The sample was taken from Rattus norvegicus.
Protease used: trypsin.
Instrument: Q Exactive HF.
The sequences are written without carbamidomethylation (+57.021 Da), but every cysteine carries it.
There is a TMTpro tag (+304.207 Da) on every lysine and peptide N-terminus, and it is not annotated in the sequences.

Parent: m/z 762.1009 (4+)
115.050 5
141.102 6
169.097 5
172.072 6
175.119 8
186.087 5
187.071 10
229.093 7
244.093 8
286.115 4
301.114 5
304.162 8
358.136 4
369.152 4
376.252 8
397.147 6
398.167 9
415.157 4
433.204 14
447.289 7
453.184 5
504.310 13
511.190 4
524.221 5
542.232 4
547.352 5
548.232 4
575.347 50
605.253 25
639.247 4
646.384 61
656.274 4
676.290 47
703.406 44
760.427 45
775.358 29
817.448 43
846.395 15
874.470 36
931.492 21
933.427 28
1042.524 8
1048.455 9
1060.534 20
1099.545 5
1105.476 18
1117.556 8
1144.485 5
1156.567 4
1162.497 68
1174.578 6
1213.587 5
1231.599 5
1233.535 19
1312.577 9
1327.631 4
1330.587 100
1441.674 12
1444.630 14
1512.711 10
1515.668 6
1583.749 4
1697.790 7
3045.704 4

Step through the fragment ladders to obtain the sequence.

A precursor at m/z 762.1009 with charge 4+ means a neutral mass of 3044.374 Da.

The y ions, taken from the C-terminus, build up from water plus a proton (19.018):
y1 175.119: +156.101 = R
y2 304.162: +129.043 = E
y3 433.204: +129.042 = E
y4 548.232: +115.028 = D
y5 605.253: +57.021 = G
y6 676.290: +71.037 = A
y7 775.358: +99.068 = V
y8 846.395: +71.037 = A
y9 933.427: +87.032 = S
y10 1048.455: +115.028 = D
y11 1105.476: +57.021 = G
y12 1162.497: +57.021 = G
y13 1233.535: +71.038 = A
y14 1330.587: +97.052 = P
y15 1444.630: +114.043 = N
y16 1515.668: +71.038 = A
Last y -> MH+ (whole peptide): 1529.71 = a gap (residues unknown)

b ladder as read from the N-terminus, with a proton (1.007) as the base:
b1 376.252: +375.245 = A with the terminal +304.21
b2 447.289: +71.037 = A
b3 504.310: +57.021 = G
b4 575.347: +71.037 = A
b5 646.384: +71.037 = A
b6 703.406: +57.022 = G
b7 760.427: +57.021 = G
b8 817.448: +57.021 = G
b9 874.470: +57.022 = G
b10 931.492: +57.022 = G
b11 1060.534: +129.042 = E
b12 1117.556: +57.022 = G
b13 1174.578: +57.022 = G
b14 1231.599: +57.021 = G

Joining the ladders at b 1231.599 and y 1515.668: 299.12 = a gap (residues unknown)

Result: AAGAAGGGGGEGGG[299.12 Da]ANPAGGDSAVAGDEER, incomplete where a mass is shown.

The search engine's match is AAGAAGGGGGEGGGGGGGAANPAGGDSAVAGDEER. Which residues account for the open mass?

GGGGA weighs 299.123, for the gap of 299.12.
Its calculated mass is 3044.374 Da, and the precursor gives 3044.374.

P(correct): 99%
Peaks accounted for: internal-GG at 115.05, internal-PA-CO at 141.10, internal-PA at 169.10, internal-GGG at 172.07, y1 at 175.12, internal-AN at 186.09, internal-GE at 187.07, internal-GGGG at 229.09, internal-GGE at 244.09, internal-GGGE at 301.11, y2 at 304.16, b1 at 376.25, internal-PAGGD at 398.17, y3 at 433.20, b2 at 447.29, b3 at 504.31, a4 at 547.35, y4 at 548.23, b4 at 575.35, y5 at 605.25, b5 at 646.38, y6 at 676.29, b6 at 703.41, b7 at 760.43, y7 at 775.36, b8 at 817.45, y8 at 846.40, b9 at 874.47, b10 at 931.49, y9 at 933.43, b11-H2O at 1042.52, y10 at 1048.46, b11 at 1060.53, b12-H2O at 1099.55, y11 at 1105.48, b12 at 1117.56, y12-H2O at 1144.49, b13-H2O at 1156.57, y12 at 1162.50, b13 at 1174.58, b14-H2O at 1213.59, b14 at 1231.60, y13 at 1233.54, y14-H2O at 1312.58, b16-H2O at 1327.63, y14 at 1330.59, b18-H2O at 1441.67, y15 at 1444.63, b19-H2O at 1512.71, y16 at 1515.67, b20-H2O at 1583.75, b21-H2O at 1697.79